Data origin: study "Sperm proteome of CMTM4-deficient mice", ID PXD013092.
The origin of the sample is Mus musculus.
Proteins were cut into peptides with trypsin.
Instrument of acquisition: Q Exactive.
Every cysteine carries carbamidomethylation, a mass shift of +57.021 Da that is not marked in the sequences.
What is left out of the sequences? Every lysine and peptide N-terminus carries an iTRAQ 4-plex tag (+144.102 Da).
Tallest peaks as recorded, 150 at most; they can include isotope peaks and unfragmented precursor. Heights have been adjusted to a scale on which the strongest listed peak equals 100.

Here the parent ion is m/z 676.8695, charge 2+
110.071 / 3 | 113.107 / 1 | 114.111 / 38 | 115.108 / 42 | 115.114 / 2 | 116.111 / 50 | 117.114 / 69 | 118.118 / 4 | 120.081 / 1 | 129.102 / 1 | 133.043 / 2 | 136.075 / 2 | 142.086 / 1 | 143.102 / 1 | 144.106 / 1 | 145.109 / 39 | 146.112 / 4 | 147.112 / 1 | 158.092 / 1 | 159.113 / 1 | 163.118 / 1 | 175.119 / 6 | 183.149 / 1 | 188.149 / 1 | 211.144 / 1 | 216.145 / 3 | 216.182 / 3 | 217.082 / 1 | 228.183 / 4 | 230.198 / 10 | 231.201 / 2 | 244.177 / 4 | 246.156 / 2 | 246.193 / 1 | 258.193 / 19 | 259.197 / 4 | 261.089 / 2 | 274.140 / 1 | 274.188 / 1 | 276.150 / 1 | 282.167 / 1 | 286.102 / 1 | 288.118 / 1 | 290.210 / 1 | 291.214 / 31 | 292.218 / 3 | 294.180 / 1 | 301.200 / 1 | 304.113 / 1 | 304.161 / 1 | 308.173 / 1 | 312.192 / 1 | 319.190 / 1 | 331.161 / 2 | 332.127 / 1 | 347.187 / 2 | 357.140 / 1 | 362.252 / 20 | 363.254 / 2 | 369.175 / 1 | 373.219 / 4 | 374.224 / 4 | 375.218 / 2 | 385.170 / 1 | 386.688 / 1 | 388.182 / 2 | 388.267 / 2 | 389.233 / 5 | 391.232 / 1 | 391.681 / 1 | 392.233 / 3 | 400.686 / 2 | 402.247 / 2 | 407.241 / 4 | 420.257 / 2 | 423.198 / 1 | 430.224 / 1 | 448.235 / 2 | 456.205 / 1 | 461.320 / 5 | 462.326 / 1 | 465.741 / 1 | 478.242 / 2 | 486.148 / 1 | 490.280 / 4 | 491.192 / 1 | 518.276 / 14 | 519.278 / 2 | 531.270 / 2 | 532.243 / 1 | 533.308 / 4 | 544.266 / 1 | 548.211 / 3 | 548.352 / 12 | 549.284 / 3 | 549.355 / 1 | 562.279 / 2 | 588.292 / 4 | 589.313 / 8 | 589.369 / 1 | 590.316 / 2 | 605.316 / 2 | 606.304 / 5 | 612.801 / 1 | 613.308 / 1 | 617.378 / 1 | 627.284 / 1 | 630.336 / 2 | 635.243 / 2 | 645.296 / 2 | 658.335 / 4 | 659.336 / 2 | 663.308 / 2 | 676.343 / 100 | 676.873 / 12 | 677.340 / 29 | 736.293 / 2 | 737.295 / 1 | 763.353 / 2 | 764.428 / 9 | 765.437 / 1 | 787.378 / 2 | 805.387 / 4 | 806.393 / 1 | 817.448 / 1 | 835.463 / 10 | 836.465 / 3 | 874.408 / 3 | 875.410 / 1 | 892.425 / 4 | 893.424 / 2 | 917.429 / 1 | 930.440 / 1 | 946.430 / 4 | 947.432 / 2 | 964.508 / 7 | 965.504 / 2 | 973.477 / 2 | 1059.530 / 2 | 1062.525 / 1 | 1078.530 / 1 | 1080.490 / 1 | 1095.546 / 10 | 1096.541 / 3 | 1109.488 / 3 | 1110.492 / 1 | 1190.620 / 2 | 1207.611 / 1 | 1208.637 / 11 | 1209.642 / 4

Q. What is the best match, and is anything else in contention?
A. LMEASESVAK
Estimated confidence: high

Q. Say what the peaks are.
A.
114.111: reporter
115.108: reporter
115.114: reporter
116.111: reporter
117.114: reporter
118.118: reporter iso1
145.109: whole tag
146.112: whole tag iso1
217.082: SE internal
230.198: a1
231.201: a1 iso1
258.193: b1
259.197: b1 iso1
261.089: ME internal
274.188: y1-NH3
286.102: SES-H2O internal
288.118: EAS internal
291.214: y1
292.218: y1 iso1
304.113: SES internal
332.127: MEA internal
362.252: y2
363.254: y2 iso1
389.233: b2
461.320: y3
462.326: y3 iso1
490.280: a3
518.276: b3
519.278: b3 iso1
548.352: y4
549.355: y4 iso1
589.313: b4
590.316: b4 iso1
658.335: b5-H2O
659.336: b5-H2O iso1
676.873: precursor++
764.428: y6
765.437: y6 iso1
787.378: b6-H2O
805.387: b6
806.393: b6 iso1
817.448: y7-H2O
835.463: y7
836.465: y7 iso1
874.408: b7-H2O
875.410: b7-H2O iso1
892.425: b7
893.424: b7 iso1
964.508: y8
965.504: y8 iso1
973.477: b8-H2O
1062.525: b9
1095.546: y9
1096.541: y9 iso1

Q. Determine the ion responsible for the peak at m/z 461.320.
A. The peak at m/z 461.320 is assigned to y3, which represents the last 3 residues (VAK), charge 1+.

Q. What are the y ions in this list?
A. y1, y2, y3, y4, y6, y7, y8 and y9.

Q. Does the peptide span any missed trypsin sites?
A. It has none.